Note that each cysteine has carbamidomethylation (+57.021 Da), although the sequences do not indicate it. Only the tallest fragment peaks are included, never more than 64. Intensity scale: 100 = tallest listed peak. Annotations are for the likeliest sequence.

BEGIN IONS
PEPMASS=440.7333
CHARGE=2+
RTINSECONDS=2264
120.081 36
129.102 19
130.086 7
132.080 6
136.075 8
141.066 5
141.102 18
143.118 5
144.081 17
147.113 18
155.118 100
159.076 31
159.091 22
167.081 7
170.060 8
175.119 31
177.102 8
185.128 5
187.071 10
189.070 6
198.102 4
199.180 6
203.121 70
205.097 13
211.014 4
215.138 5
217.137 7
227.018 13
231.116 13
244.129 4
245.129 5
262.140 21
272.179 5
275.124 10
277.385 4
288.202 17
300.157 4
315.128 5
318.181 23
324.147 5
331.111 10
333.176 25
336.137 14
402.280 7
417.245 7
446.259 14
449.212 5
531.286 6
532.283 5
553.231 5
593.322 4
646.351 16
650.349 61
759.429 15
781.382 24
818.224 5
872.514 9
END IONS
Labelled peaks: y1 +K (147.113), y2 +D (262.140), y3 +A (333.176), y4 +L (446.259), y5 +F (593.322), y6 +G (650.349), y7 +M (781.382), b2 +VM (231.116), y1-H2O (129.102), y1-NH3 (130.086), y2-H2O (244.129), a2 (203.121), internal-LAD (300.157), internal-GFL (318.181), internal-MGF (336.137), immonium F (120.081)
Candidate peptides:
* VMGFLADK - 99%
PTMs: none; Calculated mass: 879.4524 Da; Backbone bonds with an ion: 7 of 7; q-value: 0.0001; Protein's organism: Homo sapiens

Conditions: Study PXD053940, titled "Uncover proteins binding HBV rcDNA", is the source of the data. Sample origin: Homo sapiens. The sample: strain: HepG2-NTCP-K7; material: cell extract; time: 5 min; extract: streptavidin bead pull-down, urea elution. Digestion enzyme: trypsin. Fragmentation by HCD; spectra measured on Orbitrap Exploris 480.